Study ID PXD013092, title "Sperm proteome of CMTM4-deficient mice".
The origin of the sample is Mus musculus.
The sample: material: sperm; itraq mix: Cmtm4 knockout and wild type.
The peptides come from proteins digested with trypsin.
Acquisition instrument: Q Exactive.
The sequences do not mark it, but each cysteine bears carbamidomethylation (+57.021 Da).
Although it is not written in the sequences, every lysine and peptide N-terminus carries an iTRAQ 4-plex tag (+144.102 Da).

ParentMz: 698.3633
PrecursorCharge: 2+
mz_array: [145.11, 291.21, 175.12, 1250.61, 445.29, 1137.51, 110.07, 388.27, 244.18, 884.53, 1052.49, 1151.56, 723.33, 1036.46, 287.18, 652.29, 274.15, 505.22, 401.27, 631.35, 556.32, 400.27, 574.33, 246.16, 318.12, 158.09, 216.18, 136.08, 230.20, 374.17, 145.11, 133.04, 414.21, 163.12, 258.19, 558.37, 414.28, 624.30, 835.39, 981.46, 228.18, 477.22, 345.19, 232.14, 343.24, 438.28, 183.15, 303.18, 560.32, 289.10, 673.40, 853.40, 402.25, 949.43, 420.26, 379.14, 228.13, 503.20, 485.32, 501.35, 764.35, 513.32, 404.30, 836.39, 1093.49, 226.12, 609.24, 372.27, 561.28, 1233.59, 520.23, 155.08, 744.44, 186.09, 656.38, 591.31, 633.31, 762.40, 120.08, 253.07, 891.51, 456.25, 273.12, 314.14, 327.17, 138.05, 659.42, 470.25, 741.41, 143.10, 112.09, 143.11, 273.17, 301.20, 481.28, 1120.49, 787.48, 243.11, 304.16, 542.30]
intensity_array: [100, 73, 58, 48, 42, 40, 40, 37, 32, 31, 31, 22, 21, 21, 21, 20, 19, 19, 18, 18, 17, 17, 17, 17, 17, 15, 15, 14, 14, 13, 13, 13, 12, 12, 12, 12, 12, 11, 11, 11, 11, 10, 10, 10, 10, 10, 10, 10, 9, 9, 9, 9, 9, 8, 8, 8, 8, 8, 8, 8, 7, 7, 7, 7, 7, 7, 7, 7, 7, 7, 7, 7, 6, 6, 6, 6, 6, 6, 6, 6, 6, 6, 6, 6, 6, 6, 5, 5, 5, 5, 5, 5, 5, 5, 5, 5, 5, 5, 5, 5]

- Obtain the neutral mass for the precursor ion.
  Result 1394.712 Da; calc: (m/z − 1.00728) × 2.

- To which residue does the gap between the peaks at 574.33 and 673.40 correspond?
  The gap comes to 99.07. The residue that fits is valine (V), residue mass 99.07.

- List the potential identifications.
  {"EACFAVEGPK": "99%"}

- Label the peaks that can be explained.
  immonium F = 120.08, immonium C(cam) = 133.04, intact tag = 145.11, a1 = 246.16, b1 = 274.15, y1 = 291.21, b2 = 345.19, ACF internal = 379.14, y2 = 388.27, y3 = 445.29, a3 = 477.22, b3 = 505.22, y4-18 = 556.32, y4 = 574.33, a4 = 624.30, b4 = 652.29, y5 = 673.40, b5 = 723.33, y6 = 744.44, y7 = 891.51

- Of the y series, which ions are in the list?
  y1, y2, y3, y4, y5, y6 and y7.

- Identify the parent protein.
  Albumin (ALB, P02769, Bos taurus), residues 588 to 597.

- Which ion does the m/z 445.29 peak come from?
  m/z 445.29: y3, the last 3 residues (GPK), charge 1+.